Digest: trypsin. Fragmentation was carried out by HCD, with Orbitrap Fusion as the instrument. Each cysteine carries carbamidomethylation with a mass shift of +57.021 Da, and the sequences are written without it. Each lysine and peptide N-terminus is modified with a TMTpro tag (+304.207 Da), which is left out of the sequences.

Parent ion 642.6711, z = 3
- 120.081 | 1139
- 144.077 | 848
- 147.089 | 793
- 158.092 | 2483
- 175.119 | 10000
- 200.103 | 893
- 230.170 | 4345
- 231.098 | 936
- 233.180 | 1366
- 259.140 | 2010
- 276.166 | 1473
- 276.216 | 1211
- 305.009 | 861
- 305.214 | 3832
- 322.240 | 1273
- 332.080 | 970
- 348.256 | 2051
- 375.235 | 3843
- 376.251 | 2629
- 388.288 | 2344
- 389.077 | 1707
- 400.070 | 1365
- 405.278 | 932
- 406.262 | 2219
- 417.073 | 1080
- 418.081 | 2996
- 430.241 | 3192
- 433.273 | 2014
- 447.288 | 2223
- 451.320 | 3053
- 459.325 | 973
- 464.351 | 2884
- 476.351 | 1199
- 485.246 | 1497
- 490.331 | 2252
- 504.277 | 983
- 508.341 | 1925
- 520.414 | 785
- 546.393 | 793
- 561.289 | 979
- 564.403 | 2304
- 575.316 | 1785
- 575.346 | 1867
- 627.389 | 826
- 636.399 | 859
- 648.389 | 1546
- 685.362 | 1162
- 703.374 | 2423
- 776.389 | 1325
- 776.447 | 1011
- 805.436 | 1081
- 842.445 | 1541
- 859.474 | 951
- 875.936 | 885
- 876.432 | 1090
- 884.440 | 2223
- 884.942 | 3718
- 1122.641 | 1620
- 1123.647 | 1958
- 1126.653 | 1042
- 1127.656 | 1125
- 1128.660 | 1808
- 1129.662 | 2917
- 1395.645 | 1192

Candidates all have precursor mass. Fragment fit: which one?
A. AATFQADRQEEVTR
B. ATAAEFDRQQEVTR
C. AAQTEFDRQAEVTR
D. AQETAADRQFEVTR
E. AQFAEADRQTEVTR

Option C, AAQTEFDRQAEVTR. b and y ions with a match: 8 for A, 7 for B, 14 for C, 9 for D and 7 for E.

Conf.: secure, 99%
Marked peaks: imm. F = 120.081; y1-NH3 = 158.092; y1 = 175.119; y2-NH3 = 259.140; y2 = 276.166; whole tag = 305.214; a1 = 348.256; y3 = 375.235; b1 = 376.251; y7++ = 430.241; b2 = 447.288; internal-RQAE = 485.246; y4 = 504.277; y9++ = 561.289; y5 = 575.316; b3 = 575.346; y6-H2O = 685.362; y6 = 703.374; b11++ = 776.389; b5 = 805.436; y7-NH3 = 842.445; y7 = 859.474